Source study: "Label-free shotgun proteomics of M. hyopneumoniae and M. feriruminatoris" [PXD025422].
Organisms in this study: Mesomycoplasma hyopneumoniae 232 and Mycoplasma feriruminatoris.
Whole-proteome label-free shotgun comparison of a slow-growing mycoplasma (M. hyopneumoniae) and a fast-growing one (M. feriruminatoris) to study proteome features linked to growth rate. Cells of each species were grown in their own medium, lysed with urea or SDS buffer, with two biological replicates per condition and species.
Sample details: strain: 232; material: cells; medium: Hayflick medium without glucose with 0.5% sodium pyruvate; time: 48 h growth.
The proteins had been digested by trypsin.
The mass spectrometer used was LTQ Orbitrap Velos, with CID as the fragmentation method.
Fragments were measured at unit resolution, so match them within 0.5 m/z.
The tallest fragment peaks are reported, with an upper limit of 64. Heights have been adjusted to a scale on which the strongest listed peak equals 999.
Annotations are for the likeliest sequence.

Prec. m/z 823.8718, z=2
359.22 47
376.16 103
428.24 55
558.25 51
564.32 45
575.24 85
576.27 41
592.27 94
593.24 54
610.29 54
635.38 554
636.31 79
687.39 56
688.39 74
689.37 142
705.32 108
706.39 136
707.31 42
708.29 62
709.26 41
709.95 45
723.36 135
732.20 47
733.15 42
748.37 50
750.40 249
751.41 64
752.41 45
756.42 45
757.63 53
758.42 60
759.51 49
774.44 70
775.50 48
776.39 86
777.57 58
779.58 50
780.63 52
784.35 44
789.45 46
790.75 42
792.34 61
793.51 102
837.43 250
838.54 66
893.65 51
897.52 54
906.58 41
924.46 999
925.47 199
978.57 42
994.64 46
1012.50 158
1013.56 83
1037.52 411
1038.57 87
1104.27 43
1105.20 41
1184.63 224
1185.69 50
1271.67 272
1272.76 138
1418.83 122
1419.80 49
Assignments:
m/z 924.46: y8+
m/z 635.38: y5+
m/z 1037.52: y9+
m/z 1271.67: y11+
m/z 837.43: y7+
m/z 750.40: y6+
m/z 1184.63: y10+
m/z 925.47: y8+ 13C
m/z 1012.50: b9+
m/z 1272.76: y11+ 13C
m/z 706.39: b6-NH3+
m/z 723.36: b6+
m/z 1418.83: y12+
m/z 705.32: b6-H2O+
m/z 376.16: b3+
m/z 793.51: b7-NH3+
m/z 592.27: b5-H2O+
m/z 1038.57: y9+ 13C
m/z 1013.56: b9+ 13C
m/z 838.54: y7+ 13C
m/z 751.41: y6+ 13C
m/z 792.34: b7-H2O+
m/z 897.52: b8+
m/z 610.29: b5+
m/z 1185.69: y10+ 13C
m/z 1419.80: y12+ 13C
m/z 359.22: b3-NH3+
m/z 709.95: y12++
m/z 707.31: b6-NH3+ 13C
Candidate peptides:
#1 NNFSFLSSDPDFEK (99%)
Molecular formula: C74H103N17O26
Calculated mass: 1645.7260 Da
Precursor mass error: +1.8 ppm
Matched intensity: 72%
Protein: Lipoprotein (mhp377, Q600S7)
Position in protein: 490-503
Protein's organism: Mesomycoplasma hyopneumoniae
Neutral mass: 1645.729 Da
Peptide ends: one end was not made by the enzyme
Stretches of unproven order: P10-K14